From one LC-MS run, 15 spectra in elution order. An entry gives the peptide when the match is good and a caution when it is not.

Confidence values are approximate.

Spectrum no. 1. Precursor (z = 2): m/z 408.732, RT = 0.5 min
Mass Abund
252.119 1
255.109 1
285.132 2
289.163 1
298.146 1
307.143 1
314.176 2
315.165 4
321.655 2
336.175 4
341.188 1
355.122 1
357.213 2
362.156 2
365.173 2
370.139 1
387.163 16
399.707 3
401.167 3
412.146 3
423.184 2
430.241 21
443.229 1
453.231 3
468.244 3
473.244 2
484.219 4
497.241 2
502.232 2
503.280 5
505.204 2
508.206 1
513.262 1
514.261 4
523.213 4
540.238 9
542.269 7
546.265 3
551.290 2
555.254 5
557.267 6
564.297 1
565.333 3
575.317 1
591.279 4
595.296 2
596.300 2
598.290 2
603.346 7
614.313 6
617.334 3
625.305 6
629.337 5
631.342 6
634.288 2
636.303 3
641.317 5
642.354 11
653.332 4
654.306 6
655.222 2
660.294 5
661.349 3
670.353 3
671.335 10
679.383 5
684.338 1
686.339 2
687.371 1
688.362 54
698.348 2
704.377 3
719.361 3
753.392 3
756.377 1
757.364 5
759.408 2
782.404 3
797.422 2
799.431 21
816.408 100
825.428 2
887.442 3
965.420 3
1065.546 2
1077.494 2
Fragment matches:
y(6)-NH3++: 336.175
y(3)-NH3: 357.213
b(4): 443.229
y(4): 503.280
b(5)-NH3: 540.238
b(5): 557.267
y(5)-NH3: 614.313
y(5): 631.342
a(6): 642.354
b(6)-NH3: 653.332
b(6): 670.353
y(6)-NH3: 671.335
y(6): 688.362
Proposed peptides: {"KGQENLK": "almost certain"}
Matched intensity: 26%
Cleavages seen: 6 of 6
Another precursor seems to contribute: RDDPASR [z=2] - b(3) 387.163, y(4) 430.241, b(4) 484.219, b(5) 555.254, y(6) 660.294

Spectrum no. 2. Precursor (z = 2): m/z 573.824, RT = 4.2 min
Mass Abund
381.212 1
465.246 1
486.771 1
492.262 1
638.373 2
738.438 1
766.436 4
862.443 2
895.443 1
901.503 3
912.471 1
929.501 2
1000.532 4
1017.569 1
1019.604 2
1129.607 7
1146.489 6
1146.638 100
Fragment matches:
y(3): 381.212
b(7)++: 465.246
b(8)-NH3++: 492.262
b(5): 638.373
a(6): 738.438
b(6): 766.436
y(7): 862.443
a(7): 901.503
b(7)-NH3: 912.471
b(7): 929.501
b(8): 1000.532
parent: 1146.638
Proposed peptides: {"RKPQQQYAK": "highly likely"}
Matched intensity: 86%
Cleavages seen: 5 of 8

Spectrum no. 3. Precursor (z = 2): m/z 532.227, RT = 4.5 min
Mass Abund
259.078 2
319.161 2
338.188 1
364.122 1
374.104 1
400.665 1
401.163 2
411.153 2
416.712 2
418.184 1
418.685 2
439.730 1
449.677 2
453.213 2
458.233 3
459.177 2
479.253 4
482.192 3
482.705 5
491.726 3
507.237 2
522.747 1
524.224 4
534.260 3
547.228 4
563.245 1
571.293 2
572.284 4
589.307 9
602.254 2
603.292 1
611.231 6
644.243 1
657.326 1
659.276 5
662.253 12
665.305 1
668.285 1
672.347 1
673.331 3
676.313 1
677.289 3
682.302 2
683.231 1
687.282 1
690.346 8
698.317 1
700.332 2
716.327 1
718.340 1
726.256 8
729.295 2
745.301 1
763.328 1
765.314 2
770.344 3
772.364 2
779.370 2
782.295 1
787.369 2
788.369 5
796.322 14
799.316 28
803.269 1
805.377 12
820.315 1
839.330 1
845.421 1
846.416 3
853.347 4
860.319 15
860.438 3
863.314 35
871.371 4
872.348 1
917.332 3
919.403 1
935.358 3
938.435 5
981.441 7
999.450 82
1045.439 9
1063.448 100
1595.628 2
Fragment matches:
b(2): 259.078
y(3): 319.161
b(3): 374.104
b(4)-CH4SO: 411.153
y(4)-NH3: 458.233
b(8)++: 459.177
y(5)-H2O: 571.293
y(5)-NH3: 572.284
y(5): 589.307
y(6)-H2O: 672.347
y(6)-NH3: 673.331
y(6): 690.346
b(6): 745.301
y(7)-H2O: 787.369
y(7)-NH3: 788.369
b(7)-CH4SO: 796.322
y(7): 805.377
b(8)-CH4SO: 853.347
b(7): 860.319
b(8): 917.332
parent: 1063.448
Proposed peptides: {"(pyro)-QM(ox)DTNRDGK": "highly likely"}
Matched intensity: 39%
Cleavages seen: 6 of 8

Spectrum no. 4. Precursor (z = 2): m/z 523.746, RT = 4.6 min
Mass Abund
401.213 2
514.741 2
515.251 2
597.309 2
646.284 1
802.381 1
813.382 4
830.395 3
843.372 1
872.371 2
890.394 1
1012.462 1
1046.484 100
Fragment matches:
y(3): 401.213
parent-H2O++: 514.741
y(5)-NH3: 597.309
b(6): 646.284
y(7)-NH3: 813.382
y(7): 830.395
b(8): 872.371
parent: 1046.484
Proposed peptides: {"SESEGRPER": "highly likely"}
Matched intensity: 94%
Cleavages seen: 3 of 8

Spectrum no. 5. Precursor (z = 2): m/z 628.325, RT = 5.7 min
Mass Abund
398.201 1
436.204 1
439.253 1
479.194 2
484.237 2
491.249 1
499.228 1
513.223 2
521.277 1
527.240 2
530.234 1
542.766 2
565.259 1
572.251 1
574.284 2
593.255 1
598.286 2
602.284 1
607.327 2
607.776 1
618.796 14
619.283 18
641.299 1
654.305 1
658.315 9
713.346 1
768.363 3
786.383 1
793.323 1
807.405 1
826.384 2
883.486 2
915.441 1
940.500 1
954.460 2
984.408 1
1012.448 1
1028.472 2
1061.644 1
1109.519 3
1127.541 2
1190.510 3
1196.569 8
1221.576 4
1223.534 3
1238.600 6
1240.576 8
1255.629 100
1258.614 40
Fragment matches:
y(6): 658.315
y(7)-H2O: 768.363
y(9): 1028.472
b(10): 1109.519
y(10): 1127.541
parent: 1255.629
Proposed peptides: {"KVNQQPNANDK": "highly likely"}
Matched intensity: 44%
Cleavages seen: 4 of 10

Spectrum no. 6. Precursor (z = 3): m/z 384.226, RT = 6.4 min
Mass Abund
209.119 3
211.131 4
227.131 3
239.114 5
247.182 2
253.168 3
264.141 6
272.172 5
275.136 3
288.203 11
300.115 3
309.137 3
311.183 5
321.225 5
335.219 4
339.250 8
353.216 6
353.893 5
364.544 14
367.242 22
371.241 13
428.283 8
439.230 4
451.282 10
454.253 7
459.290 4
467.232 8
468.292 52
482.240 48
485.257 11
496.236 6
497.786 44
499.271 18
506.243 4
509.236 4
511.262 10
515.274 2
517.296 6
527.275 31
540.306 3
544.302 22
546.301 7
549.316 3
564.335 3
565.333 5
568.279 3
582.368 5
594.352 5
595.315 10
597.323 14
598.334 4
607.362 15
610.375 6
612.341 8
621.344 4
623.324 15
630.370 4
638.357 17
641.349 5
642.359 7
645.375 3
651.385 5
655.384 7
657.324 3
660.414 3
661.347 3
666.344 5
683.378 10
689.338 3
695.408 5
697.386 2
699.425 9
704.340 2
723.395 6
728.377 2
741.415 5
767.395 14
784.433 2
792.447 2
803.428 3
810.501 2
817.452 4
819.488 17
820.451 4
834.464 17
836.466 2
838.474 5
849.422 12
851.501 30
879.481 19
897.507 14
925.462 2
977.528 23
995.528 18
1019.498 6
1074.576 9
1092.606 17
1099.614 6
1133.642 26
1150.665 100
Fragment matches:
b(4)++: 264.141
y(2): 272.172
a(3): 339.250
b(3): 367.242
y(3): 371.241
y(4): 468.292
y(8)++: 497.786
b(4): 527.275
y(5)-NH3: 607.362
a(5): 655.384
b(5)-NH3: 666.344
b(5): 683.378
internal-PLC(cam)RPV: 723.395
y(6)-NH3: 767.395
y(6): 784.433
a(7): 851.501
b(7): 879.481
y(7): 897.507
y(8)-NH3: 977.528
parent: 1150.665
Proposed peptides: {"RPLC(cam)RPVPR": "almost certain"}
Matched intensity: 43%
Cleavages seen: 7 of 8

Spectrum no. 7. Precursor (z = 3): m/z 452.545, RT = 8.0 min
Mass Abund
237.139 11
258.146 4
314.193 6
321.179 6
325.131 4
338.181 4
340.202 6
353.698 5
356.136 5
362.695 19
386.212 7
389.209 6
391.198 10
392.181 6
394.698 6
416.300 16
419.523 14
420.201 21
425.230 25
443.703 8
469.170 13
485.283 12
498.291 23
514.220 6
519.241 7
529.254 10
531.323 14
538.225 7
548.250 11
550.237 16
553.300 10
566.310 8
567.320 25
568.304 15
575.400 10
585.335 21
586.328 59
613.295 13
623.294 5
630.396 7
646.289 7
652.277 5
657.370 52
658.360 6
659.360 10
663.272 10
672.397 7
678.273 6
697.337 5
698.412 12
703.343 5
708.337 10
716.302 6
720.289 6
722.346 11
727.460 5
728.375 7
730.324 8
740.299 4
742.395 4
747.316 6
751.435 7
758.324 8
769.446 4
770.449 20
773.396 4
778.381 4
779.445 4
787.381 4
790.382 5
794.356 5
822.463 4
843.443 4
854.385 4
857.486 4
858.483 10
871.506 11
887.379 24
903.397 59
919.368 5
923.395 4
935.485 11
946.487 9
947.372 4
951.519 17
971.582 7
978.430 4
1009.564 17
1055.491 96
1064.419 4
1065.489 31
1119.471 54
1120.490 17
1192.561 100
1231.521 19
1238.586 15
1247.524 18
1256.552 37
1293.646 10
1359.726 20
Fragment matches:
b(2): 237.139
y(2)-NH3: 314.193
b(3): 338.181
y(5)-CH4SO++: 362.695
y(5)++: 394.698
y(9)+++: 419.523
y(6)-NH3++: 443.703
y(6): 903.397
y(8)-CH4SO: 1055.491
y(8): 1119.471
y(9): 1256.552
Proposed peptides: {"VHTDDFYM(ox)RR": "highly likely"}
Matched intensity: 23%
Cleavages seen: 5 of 9

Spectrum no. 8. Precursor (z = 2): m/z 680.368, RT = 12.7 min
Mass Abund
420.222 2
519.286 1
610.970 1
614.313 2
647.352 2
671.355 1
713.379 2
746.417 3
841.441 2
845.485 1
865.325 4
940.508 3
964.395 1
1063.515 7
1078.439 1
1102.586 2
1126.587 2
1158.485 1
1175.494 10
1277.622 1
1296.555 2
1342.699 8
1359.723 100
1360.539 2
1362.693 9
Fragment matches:
y(3): 420.222
y(4): 519.286
b(5): 614.313
y(5): 647.352
parent-H2O++: 671.355
b(6): 713.379
y(6): 746.417
b(7): 841.441
y(7): 845.485
b(8): 940.508
y(9): 1102.586
b(9): 1126.587
parent: 1359.723
Proposed peptides: {"KEEQVVQVWSK": "highly likely"}
Matched intensity: 72%
Cleavages seen: 7 of 10

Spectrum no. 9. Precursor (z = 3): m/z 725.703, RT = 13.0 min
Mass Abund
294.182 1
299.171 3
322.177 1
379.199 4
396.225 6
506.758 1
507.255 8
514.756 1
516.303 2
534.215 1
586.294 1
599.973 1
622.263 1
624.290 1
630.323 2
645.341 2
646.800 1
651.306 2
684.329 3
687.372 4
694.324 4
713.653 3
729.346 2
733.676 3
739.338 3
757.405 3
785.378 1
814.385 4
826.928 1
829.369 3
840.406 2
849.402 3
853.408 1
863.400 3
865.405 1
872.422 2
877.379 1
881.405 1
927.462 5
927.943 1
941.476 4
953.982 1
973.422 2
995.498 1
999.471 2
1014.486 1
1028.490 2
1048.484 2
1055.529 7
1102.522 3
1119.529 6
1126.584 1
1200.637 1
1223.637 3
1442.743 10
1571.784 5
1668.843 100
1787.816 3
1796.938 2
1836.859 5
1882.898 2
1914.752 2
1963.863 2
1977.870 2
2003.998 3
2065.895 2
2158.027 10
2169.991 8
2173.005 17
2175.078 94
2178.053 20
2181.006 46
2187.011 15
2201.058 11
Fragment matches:
a(3): 294.182
internal-IGQ: 299.171
b(3): 322.177
b(4): 379.199
internal-PIGQ: 396.225
b(5): 507.255
b(6)-H2O: 586.294
b(18)-H2O++: 840.406
b(18)++: 849.402
y(18)++: 927.462
y(14): 1442.743
y(15): 1571.784
y(16): 1668.843
parent: 2175.078
Proposed peptides: {"(pyro)-QPIGQPEGPSSEGPGAKPFRR": "highly likely"}
Matched intensity: 50%
Cleavages seen: 6 of 20

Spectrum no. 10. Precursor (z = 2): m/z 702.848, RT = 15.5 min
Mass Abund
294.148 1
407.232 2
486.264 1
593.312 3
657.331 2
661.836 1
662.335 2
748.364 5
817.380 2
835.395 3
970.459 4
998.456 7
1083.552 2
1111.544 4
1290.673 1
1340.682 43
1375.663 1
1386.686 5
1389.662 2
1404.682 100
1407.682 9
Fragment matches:
y(2): 294.148
y(3): 407.232
b(4): 486.264
y(5): 657.331
b(6): 748.364
b(7)-H2O: 817.380
b(7): 835.395
a(8): 970.459
b(8): 998.456
a(9): 1083.552
b(9): 1111.544
parent: 1404.682
Proposed peptides: {"SREIFDSYIM(ox)K": "highly likely"}
Matched intensity: 66%
Cleavages seen: 5 of 10

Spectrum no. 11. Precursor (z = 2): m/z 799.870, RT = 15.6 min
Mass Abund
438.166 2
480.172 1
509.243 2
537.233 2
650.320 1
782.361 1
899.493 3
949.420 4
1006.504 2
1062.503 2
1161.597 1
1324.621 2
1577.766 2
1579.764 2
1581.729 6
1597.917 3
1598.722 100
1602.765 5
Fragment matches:
b(3): 438.166
a(4): 509.243
b(4): 537.233
b(5): 650.320
y(7): 949.420
y(8): 1062.503
y(10): 1324.621
parent: 1598.722
Proposed peptides: {"(pyro)-QYYVLC(cam)NNREEK": "highly likely"}
Matched intensity: 82%
Cleavages seen: 4 of 11

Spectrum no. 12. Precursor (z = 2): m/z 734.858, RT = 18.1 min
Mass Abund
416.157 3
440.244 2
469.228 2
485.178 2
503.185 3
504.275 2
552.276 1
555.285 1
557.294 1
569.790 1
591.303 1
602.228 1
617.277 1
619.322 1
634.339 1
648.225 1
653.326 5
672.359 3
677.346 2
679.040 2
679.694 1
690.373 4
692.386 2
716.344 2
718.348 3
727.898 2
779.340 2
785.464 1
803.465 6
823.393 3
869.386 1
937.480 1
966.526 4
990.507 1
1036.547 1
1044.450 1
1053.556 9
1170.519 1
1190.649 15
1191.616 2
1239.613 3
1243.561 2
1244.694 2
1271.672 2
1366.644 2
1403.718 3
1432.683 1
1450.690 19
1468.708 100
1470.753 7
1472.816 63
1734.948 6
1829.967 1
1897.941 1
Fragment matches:
b(3): 416.157
b(4)-H2O: 485.178
b(4): 503.185
y(11)++: 653.326
y(6)-H2O: 672.359
y(6): 690.373
b(6): 779.340
y(7)-H2O: 785.464
y(7): 803.465
y(8): 966.526
y(9)-NH3: 1036.547
y(9): 1053.556
parent: 1468.708
Proposed peptides: {"YDHSYLSSVLER": "highly likely"}
Matched intensity: 46%
Cleavages seen: 5 of 11

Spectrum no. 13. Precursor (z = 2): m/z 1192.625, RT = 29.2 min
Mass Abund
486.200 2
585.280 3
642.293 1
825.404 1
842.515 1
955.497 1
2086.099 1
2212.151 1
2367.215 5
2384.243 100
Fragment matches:
b(4): 486.200
b(5): 585.280
b(6): 642.293
b(8)-NH3: 825.404
y(7): 842.515
b(9): 955.497
parent: 2384.243
Proposed peptides: {"NGQWVGTVLLNAC(cam)EIIERPSK": "highly likely"}
Matched intensity: 94%
Cleavages seen: 5 of 20

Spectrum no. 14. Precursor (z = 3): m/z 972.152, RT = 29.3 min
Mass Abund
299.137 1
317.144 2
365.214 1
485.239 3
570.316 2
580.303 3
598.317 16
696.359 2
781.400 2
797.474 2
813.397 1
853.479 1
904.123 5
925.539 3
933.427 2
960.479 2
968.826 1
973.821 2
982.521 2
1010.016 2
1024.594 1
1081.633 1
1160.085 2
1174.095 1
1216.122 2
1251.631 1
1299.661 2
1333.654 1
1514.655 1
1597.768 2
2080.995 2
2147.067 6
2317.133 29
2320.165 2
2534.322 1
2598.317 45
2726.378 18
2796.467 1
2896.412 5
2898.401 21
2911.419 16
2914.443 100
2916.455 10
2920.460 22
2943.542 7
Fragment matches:
b(3)-H2O: 299.137
b(3): 317.144
b(5): 485.239
b(6)-H2O: 580.303
b(6): 598.317
y(23)++: 1299.661
b(13): 1333.654
y(20): 2317.133
y(23)-CH4SO: 2534.322
y(23): 2598.317
y(24): 2726.378
parent: 2914.443
Proposed peptides: {"STQPALPEVSSVHSQQM(ox)DDLFDILIK": "about even"}

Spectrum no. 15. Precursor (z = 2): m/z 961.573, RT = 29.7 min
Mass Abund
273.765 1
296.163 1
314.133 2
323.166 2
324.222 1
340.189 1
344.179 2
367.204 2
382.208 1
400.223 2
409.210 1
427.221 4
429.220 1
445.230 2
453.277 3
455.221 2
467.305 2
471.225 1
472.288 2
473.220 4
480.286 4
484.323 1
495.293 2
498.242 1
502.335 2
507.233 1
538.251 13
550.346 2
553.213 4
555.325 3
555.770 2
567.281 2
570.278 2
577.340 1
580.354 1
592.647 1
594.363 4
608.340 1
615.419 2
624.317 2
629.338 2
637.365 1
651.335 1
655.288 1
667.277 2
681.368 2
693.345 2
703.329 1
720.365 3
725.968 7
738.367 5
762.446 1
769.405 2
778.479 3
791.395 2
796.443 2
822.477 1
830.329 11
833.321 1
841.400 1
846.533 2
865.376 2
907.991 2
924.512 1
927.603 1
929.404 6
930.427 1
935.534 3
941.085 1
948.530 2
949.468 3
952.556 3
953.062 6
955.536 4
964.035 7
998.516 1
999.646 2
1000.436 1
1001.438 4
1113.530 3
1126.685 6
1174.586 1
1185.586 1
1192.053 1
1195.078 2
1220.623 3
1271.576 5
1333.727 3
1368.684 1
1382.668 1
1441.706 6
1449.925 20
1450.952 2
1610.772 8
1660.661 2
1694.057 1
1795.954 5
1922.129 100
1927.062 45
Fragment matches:
b(3): 344.179
a(4): 445.230
b(4)-H2O: 455.221
b(4): 473.220
y(4)-H2O: 484.323
y(4): 502.335
b(5): 570.278
y(5): 615.419
b(7): 796.443
y(15)++: 846.533
b(8): 924.512
y(8): 927.603
parent-H2O++: 952.556
parent-NH3++: 953.062
y(10): 1126.685
y(13): 1449.925
parent: 1922.129
Proposed peptides: {"ETLEPLIQAAQLLQVKK": "highly likely"}
Matched intensity: 39%
Cleavages seen: 9 of 16

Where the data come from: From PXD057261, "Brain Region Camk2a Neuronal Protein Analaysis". Taxonomy: Mus musculus. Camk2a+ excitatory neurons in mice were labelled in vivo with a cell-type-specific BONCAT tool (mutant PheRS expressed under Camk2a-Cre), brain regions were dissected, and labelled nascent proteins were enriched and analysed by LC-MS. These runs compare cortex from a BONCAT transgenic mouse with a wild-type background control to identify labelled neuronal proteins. Recorded for this sample: extract: BONCAT-labelled protein enrichment (DBCO beads). The peptides result from digestion with trypsin. The experiment used timsTOF Pro as its mass spectrometer.